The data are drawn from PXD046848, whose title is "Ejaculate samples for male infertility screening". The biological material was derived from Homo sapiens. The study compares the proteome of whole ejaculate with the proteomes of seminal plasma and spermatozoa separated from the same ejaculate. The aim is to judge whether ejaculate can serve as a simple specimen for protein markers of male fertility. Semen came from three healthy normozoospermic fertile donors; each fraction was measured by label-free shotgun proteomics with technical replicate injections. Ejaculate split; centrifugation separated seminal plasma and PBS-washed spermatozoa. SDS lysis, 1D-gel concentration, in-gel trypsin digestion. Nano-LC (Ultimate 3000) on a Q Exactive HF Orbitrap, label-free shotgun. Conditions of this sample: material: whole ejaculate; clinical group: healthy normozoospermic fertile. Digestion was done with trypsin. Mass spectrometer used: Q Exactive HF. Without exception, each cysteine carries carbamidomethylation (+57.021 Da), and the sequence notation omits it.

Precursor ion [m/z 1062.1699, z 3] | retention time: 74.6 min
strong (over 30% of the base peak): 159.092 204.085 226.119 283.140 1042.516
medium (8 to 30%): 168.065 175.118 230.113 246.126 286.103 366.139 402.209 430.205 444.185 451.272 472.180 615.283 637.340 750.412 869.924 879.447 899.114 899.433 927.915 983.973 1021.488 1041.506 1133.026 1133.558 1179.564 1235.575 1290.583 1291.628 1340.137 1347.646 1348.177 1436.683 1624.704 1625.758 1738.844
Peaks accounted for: 175.118 -> y(1) +R, 451.272 -> y(3) +YI, 637.340 -> y(5) +GE, 750.412 -> y(6) +L, 879.447 -> y(7) +E, 1042.516 -> y(8) +Y, 1179.564 -> y(9) +H, 1436.683 -> y(11) +EQ, 983.973 -> y(16)^2, 1347.646 -> y(23)^2, 286.103 -> b(3)-18, 472.180 -> b(4)-18, 226.119 -> internal PQ, 230.113 -> internal TQ, 283.140 -> internal PQG, 430.205 -> internal PQGF, 615.283 -> internal PQGFGQ, 159.092 -> Imm-W
Matches:
1. ESSWPQGFGQLTQLGMEQHYELGEYIR at M+1 | 80%
Neutral mass: 3183.488 Da (M+1 peak)